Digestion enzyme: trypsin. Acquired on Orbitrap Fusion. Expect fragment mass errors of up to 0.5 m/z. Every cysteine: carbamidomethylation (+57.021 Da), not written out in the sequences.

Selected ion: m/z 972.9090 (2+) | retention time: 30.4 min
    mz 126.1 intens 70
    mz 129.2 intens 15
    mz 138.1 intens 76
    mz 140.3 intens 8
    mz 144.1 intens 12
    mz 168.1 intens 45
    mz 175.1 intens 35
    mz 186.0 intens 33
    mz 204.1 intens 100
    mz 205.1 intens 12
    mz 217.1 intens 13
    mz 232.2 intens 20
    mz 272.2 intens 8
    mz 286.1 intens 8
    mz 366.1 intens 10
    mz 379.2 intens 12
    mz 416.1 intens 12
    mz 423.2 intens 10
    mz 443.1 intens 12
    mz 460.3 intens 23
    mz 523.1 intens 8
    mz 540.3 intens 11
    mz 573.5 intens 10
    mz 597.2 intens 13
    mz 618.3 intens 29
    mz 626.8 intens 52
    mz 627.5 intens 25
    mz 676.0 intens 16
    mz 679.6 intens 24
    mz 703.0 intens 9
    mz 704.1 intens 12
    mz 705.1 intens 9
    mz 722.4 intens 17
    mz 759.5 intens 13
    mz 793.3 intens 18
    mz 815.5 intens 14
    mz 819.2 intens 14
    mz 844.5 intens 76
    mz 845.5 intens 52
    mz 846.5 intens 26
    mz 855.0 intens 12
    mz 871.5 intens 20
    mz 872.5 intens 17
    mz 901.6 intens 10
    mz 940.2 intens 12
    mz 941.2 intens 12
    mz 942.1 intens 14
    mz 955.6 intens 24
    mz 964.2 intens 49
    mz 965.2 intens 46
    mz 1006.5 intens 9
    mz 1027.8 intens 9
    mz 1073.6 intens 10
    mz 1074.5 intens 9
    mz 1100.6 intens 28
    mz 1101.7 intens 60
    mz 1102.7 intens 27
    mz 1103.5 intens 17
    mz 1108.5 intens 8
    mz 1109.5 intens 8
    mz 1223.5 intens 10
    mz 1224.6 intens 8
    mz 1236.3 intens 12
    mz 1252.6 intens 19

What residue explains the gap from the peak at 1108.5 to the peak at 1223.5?
For a gap of 115.0, the match is aspartate (D), with residue mass 115.0.

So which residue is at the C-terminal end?
Arginine, symbol R.

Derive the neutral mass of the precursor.
The m/z less the proton mass (1.00728), all multiplied by 2, is 1943.803 Da.

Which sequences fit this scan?
NATQYDHYDDFDRER - almost certain

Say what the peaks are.
y1 175.1
y3 460.3
y5 722.4
y9 1252.6
y9 2+ 626.8
b2 186.0
b9 1108.5
b10 1223.5
y2-H2O 286.1
b2-H2O 168.1
parent-H2O 2+ 964.2
b10 13C 1224.6

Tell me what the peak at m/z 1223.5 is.
m/z 1223.5 is assigned as b10, that is, the first 10 residues (NATQYDHYDD), charge 1+.

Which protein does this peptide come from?
Deoxyguanosinetriphosphate triphosphohydrolase-like protein (dgt, O52199), residues 2 to 16.